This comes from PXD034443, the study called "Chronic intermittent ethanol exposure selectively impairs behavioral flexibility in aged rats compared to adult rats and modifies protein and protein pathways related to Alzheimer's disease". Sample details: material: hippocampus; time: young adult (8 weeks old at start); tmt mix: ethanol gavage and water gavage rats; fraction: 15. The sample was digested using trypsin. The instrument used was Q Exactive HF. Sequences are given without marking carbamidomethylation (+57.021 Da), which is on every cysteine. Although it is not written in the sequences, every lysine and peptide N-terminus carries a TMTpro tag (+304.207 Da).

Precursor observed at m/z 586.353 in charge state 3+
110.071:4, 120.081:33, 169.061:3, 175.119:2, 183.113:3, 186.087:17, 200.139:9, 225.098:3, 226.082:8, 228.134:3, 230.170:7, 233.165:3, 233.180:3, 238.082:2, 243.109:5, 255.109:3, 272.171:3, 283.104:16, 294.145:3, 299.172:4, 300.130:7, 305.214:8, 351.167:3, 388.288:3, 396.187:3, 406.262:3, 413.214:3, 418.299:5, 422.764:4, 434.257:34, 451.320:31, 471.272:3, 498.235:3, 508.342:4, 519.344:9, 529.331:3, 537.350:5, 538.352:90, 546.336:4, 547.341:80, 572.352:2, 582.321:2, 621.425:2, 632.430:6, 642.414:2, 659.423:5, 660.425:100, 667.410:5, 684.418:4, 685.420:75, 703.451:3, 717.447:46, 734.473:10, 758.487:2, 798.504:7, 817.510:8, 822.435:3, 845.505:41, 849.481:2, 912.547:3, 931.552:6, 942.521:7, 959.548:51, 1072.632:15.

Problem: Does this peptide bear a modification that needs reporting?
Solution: No modification to report.

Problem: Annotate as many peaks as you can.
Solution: 120.081: imm F | 186.087: int. GQ | 200.139: int. NL-CO | 228.134: int. NL | 243.109: int. QN | 299.172: int. LGQ | 300.130: int. GQN | 305.214: tag ion | 406.262: a1 | 413.214: int. LGQN | 434.257: b1 | 451.320: y1 | 519.344: a2 | 529.331: b2-H2O | 538.352: y2 | 547.341: b2 | 632.430: a3 | 642.414: b3-H2O | 660.425: b3 | 667.410: y3-H2O | 685.420: y3 | 717.447: b4 | 798.504: y4 | 817.510: a5 | 845.505: b5 | 912.547: y5 | 931.552: a6 | 942.521: b6-NH3 | 959.548: b6 | 1072.632: b7

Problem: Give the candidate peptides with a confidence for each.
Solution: EILGQNLFSK
Estimated confidence: 0.99

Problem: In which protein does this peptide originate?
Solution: Protein HTATIP2 (Htatip2, B0BNF8), residues 37 to 46.

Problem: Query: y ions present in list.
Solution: y1, y2, y3, y4 and y5.

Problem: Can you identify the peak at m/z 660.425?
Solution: Ion: b3. m/z: 660.425. Corresponds to the first 3 residues (EIL), charge 1+.

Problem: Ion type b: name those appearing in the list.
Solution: b1, b2, b3, b4, b5, b6 and b7.